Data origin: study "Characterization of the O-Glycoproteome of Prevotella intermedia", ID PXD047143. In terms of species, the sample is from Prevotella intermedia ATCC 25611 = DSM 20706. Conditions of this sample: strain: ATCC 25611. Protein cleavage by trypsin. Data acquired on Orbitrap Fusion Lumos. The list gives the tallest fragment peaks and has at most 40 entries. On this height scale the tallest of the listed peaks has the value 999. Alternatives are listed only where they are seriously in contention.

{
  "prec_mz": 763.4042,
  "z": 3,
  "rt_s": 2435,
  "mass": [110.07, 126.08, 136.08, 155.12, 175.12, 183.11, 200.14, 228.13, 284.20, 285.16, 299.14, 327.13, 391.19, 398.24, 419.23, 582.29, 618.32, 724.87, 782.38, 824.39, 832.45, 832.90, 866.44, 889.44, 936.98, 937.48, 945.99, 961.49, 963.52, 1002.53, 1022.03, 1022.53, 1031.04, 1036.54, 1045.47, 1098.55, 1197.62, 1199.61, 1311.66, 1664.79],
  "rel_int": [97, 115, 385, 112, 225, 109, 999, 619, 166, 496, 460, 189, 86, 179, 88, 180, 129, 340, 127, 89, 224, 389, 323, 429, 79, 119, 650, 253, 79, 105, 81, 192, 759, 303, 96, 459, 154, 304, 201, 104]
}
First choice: NIGILITDHNVHETLNITDR
P(correct): 0.99
Modifications: none
Molecular formula: C98H162N30O33
Monoisotopic mass: 2287.1921 Da
Share of listed intensity explained: 74%
Bonds covered: 15 of 19
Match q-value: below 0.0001
Neutral mass: 2287.191 Da
Order not fixed by the main ion series: N1-I2, T14-L15, N16-I17, T18-D19
Peak identities: y1 +R at 175.12, y3 +TD at 391.19, y5 +NI at 618.32, y7 +TL at 832.45, y8 +E at 961.49, y9 +H at 1098.55, y10 +V at 1197.62, y11 +N at 1311.66, y12²⁺ +H at 724.87, y13²⁺ +D at 782.38, y14 +T at 1664.79, y14²⁺ at 832.90, y15²⁺ +I at 889.44, y16²⁺ +L at 945.99, y17²⁺ +I at 1002.53, y18²⁺ +G at 1031.04, b2 +NI at 228.13, b3 +G at 285.16, b4 +I at 398.24, y14-NH3²⁺ at 824.39, y16-H2O²⁺ at 936.98, y16-NH3²⁺ at 937.48, y18-H2O²⁺ at 1022.03, y18-NH3²⁺ at 1022.53, a2 at 200.14, internal IGI at 284.20, H immonium at 110.07